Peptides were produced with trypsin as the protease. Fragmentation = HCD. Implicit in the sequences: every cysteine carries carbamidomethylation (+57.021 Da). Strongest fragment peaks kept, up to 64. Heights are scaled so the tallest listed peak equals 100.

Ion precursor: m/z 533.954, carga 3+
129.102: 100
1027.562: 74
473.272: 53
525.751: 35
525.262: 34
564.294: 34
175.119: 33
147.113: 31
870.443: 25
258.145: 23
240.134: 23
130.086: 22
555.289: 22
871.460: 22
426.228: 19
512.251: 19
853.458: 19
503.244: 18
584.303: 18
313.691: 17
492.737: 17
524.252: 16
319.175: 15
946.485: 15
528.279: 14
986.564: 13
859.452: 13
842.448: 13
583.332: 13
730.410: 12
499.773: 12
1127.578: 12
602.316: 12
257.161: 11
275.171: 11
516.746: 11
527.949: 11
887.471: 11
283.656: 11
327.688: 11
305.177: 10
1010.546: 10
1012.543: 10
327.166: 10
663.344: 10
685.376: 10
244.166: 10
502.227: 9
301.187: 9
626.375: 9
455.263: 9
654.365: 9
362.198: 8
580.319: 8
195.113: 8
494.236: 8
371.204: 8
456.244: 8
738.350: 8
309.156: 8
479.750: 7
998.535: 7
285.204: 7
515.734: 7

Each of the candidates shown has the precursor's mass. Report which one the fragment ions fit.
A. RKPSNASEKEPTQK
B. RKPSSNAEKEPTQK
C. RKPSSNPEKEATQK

RKPSNASEKEPTQK, option A. How many b and y ions match? 18 for A, 14 for B and 4 for C.

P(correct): 0.99
Fragment assignments:
129.10,y1-18
130.09,y1-17
147.11,y1
257.16,y2-18
258.15,y2-17
275.17,y2
283.66,b5-17^2
285.20,b2
309.16,int(PTQ-18)
319.18,b6-17^2
327.17,int(PTQ)
327.69,b6^2
362.20,b7-18^2
371.20,b7^2
455.26,y4-18
456.24,y4-17
473.27,y4
499.77,b9^2
527.95,parent-18^3
528.28,parent-17^3
555.29,b10-18^2
564.29,b10^2
583.33,b5
584.30,y5-18
602.32,y5
626.38,a6
654.37,b6
663.34,b12^2
730.41,y6
842.45,a8
859.45,y7
870.44,b8
946.49,y8
998.54,b9
1127.58,b10